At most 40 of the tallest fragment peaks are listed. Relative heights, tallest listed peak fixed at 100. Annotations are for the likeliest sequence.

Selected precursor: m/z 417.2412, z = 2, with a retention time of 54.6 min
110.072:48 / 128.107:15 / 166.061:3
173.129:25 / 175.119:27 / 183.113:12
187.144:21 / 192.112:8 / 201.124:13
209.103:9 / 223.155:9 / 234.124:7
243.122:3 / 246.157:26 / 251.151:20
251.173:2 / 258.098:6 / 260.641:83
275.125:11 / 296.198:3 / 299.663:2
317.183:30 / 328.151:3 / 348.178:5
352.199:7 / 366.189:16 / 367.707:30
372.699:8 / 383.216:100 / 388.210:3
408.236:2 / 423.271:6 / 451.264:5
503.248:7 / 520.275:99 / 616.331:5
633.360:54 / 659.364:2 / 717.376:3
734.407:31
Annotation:
y1	175.119
y2	246.157
y3	383.216
y4	520.275
y4^2	260.641
y5	633.360
y5^2	317.183
y6	734.407
y6^2	367.707
b2	201.124
b4	451.264
b6	659.364
y3-NH3	366.189
y4-NH3	503.248
y5-NH3	616.331
y6-NH3	717.376
b2-H2O	183.113
b3-H2O	296.198
a2	173.129
a4	423.271
prec-H2O^2	408.236
int(HA)	209.103
int(LH-CO)	223.155
int(LH)	251.151
int(HH)	275.125
int(TLH)	352.199
int(LHH)	388.210
imm. H	110.072
Best candidate: VTLHHAR, probability 99%
Mass error: +1.3 ppm
Share of listed intensity explained: 89%
Backbone bonds with an ion: 6 of 6
Species: Homo sapiens
Observed mass: 832.468 Da
Residues the ladder does not order: none

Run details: Species: Homo sapiens. The technique used to fragment the peptides was HCD.